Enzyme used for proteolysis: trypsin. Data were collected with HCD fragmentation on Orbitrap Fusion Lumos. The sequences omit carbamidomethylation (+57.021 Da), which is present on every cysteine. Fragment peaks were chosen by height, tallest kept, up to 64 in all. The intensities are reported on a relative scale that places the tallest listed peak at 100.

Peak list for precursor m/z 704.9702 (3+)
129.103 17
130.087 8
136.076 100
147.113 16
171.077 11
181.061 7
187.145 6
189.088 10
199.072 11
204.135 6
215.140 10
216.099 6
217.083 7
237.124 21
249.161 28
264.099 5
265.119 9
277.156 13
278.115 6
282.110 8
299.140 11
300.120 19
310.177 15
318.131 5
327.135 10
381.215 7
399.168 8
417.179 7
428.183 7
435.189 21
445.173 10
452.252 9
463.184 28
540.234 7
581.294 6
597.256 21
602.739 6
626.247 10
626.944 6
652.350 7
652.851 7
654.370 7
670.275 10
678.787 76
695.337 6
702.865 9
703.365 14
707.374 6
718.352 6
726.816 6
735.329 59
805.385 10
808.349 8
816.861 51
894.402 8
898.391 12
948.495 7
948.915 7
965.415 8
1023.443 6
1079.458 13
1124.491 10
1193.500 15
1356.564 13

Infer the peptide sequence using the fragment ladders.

The precursor ion (m/z 704.9702, charge 3+) has a neutral mass of 2111.889 Da.

Stepping through the y ions from the C-terminus, beginning from water plus a proton (19.018):
y1 147.113: +128.095 = K
y2 310.177: +163.064 = Y
y3 381.215: +71.038 = A
y4 452.252: +71.037 = A
y5 581.294: +129.042 = E
y6 718.352: +137.058 = H
y7 805.385: +87.033 = S
y8 965.415: +160.030 = C(+57.02)
y9 1079.458: +114.043 = N
y10 1193.500: +114.042 = N
y11 1356.564: +163.064 = Y
Spacing between the final y ion and MH+: 756.33 = residues left unassigned

b series, read from the N-terminus, beginning at a proton (1.007):
b2 217.083: +216.076 = a gap (could be D + T, or E + S, in either order)
b3 318.131: +101.048 = T

Across the two ladders, b 318.131 to the complement of y 1356.564: 439.21 = residues left unassigned

That gives (216.076 Da)T(439.21 Da)YNNCSHEAAYK; these steps do not settle the rest.

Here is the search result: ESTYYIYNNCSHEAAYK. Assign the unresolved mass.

216.076 = ES (calculated 216.075)
439.21 = YYI (calculated 439.211)
Its calculated mass is 2111.889 Da, and the precursor gives 2111.889.

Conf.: firm, 99%
Ion assignments: imm(Y) (136.076) | y(11)^2+ (678.787) | y(12)^2+ (735.329) | y(13)^2+ (816.861) | b(4)-H2O (463.184) | YI-CO internal (249.161) | y(10)^2+ (597.256) | TY-CO internal (237.124) | EAAY internal (435.189) | b(3)-H2O (300.120) | y(1)-H2O (129.103) | y(1) (147.113) | y(2) (310.177) | y(10) (1193.500) | YI internal (277.156) | y(9) (1079.458) | y(11) (1356.564) | y(14)^2+ (898.391) | b(2)-H2O (199.072) | YY-CO internal (299.140) | a(2) (189.088) | y(7) (805.385) | b(5)-H2O (626.247) | YY internal (327.135) | y(11)-NH3^2+ (670.275) | y(4) (452.252) | TY internal (265.119) | y(8) (965.415) | y(1)-NH3 (130.087) | y(13)-NH3^2+ (808.349) | y(3) (381.215) | y(9)^2+ (540.234) | y(15)^2+ (948.915) | TYY internal (428.183) | b(2) (217.083) | YN internal (278.115) | y(5) (581.294) | y(6) (718.352) | y(12)-NH3^2+ (726.816) | b(3) (318.131)